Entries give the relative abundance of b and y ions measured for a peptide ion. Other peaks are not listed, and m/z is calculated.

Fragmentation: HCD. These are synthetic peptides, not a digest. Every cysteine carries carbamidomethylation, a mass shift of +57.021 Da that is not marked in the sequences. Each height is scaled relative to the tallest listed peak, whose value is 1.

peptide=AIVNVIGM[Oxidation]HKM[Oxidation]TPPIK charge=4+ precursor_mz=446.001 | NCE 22
147.113 / 0.02 = y1
185.128 / 0.17 = b2
284.197 / 0.02 = b3
398.240 / 0.04 = b4
428.898 / 0.02 = y11^3
454.302 / 0.01 = y4
461.921 / 0.04 = y12^3
497.308 / 0.07 = b5
499.935 / 0.12 = y13^3
532.958 / 1.00 = y14^3
570.653 / 0.08 = y15^3
586.302 / 0.41 = y10^2
642.844 / 0.36 = y11^2
692.378 / 0.25 = y12^2
749.399 / 0.15 = y13^2

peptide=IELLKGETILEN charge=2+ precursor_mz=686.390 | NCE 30
133.061 / 0.54 = y1
243.134 / 1.00 = b2
262.103 / 0.22 = y2
356.218 / 0.29 = b3
375.187 / 0.15 = y3
442.758 / 0.03 = b8^2
469.302 / 0.10 = b4
499.300 / 0.21 = b9^2
555.842 / 0.04 = b10^2
589.319 / 0.05 = y5
597.397 / 0.06 = b5
654.419 / 0.03 = b6
775.383 / 0.04 = y7
783.461 / 0.13 = b7
884.509 / 0.37 = b8
903.478 / 0.10 = y8
997.593 / 0.70 = b9
1016.562 / 0.05 = y9
1110.677 / 0.15 = b10
1129.646 / 0.11 = y10
1239.719 / 0.07 = b11
1258.689 / 0.03 = y11

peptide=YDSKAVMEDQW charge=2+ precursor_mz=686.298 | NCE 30
205.097 / 1.00 = y1
279.098 / 0.40 = b2
333.156 / 0.17 = y2
366.130 / 0.08 = b3
398.189 / 0.03 = b7^2
448.183 / 0.05 = y3
462.710 / 0.03 = b8^2
494.225 / 0.17 = b4
520.224 / 0.13 = b9^2
547.253 / 0.23 = y9^2
565.262 / 0.38 = b5
577.225 / 0.03 = y4
584.253 / 0.10 = b10^2
664.330 / 0.70 = b6
708.266 / 0.08 = y5
795.371 / 0.32 = b7
807.334 / 0.03 = y6
924.413 / 0.23 = b8
1006.466 / 0.02 = y8
1039.440 / 0.27 = b9
1093.498 / 0.10 = y9
1167.499 / 0.22 = b10
1208.525 / 0.05 = y10

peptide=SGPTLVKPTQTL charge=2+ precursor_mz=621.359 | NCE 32
132.102 / 0.25 = y1
145.061 / 0.08 = b2
233.150 / 0.93 = y2
242.114 / 0.14 = b3
343.161 / 0.22 = b4
361.208 / 0.11 = y3
456.245 / 0.38 = b5
462.256 / 0.04 = y4
505.287 / 0.02 = b10^2
549.332 / 0.37 = y10^2
555.314 / 0.32 = b6
555.811 / 0.06 = b11^2
559.309 / 1.00 = y5
683.409 / 0.05 = b7
687.404 / 0.71 = y6
780.461 / 0.02 = b8
786.472 / 0.91 = y7
881.509 / 0.17 = b9
899.556 / 0.40 = y8
1000.604 / 0.22 = y9
1009.568 / 0.29 = b10
1097.656 / 0.03 = y10
1110.615 / 0.05 = b11